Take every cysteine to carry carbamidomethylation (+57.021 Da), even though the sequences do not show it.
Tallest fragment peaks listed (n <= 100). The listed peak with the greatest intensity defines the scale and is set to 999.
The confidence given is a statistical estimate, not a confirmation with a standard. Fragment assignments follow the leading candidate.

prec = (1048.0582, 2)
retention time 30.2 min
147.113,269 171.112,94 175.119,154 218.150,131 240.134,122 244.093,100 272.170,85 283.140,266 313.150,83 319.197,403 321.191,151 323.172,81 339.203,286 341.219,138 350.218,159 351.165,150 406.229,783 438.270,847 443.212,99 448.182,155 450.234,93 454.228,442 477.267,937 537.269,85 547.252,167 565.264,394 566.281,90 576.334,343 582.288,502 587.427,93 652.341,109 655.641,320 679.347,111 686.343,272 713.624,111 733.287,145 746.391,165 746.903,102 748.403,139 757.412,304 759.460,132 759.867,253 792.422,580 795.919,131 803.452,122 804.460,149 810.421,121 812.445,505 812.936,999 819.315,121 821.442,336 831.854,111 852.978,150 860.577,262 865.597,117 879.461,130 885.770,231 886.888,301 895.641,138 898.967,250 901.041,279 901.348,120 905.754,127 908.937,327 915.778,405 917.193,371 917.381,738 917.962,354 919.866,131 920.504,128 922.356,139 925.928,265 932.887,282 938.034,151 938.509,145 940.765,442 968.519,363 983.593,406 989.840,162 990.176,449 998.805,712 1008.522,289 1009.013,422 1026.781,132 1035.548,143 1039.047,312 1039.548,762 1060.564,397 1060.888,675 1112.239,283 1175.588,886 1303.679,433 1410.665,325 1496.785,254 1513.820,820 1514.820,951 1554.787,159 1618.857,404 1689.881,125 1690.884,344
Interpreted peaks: [(147.11, "y1"), (218.15, "y2"), (319.20, "y3"), (406.23, "y4"), (477.27, "y5"), (576.33, "y6"), (1060.56, "y10"), (1175.59, "y11"), (1303.68, "y12"), (652.34, "y12^2+"), (1513.82, "y14"), (757.41, "y14^2+"), (821.44, "y15^2+"), (240.13, "b2"), (339.20, "b3"), (454.23, "b4"), (582.29, "b5"), (679.35, "b6"), (792.42, "b7"), (1035.55, "b9"), (1618.86, "b14"), (1689.88, "b15"), (1496.79, "y14-NH3"), (748.40, "y14-H2O^2+"), (812.45, "y15-H2O^2+"), (812.94, "y15-NH3^2+"), (321.19, "b3-H2O"), (565.26, "b5-NH3"), (1039.05, "parent-H2O^2+"), (1039.55, "parent-NH3^2+"), (171.11, "int. VA"), (244.09, "int. DQ"), (1514.82, "y14 isotope")]
Candidate: (pyro)-QKVDQPLKDQENLVASTAK
Probability correct: 0.99
PTMs: cyclisation to pyroglutamate on the N-terminus | Elemental formula: C90H151N25O32 | Theoretical neutral mass: 2094.0957 Da | Mass error: +2.9 ppm | Matched intensity: 46% | From protein: Zinc finger and BTB domain-containing protein 11 (ZBTB11, O95625) | Protein positions: 475-493 | Species: Homo sapiens | Observed mass: 2094.102 Da | Stretches of unproven order: Q1-K2, Q10-L13

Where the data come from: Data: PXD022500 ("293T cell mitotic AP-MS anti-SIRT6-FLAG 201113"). This one is from Homo sapiens. Experimental condition: strain: HEK293T; material: cells; treatment: paclitaxel (mitotic arrest); time: mitosis; medium: DMEM with 10% fetal bovine serum; extract: anti-FLAG immunoprecipitation, in-gel digest. The peptides come from proteins digested with trypsin. Acquisition: HCD on Q Exactive HF.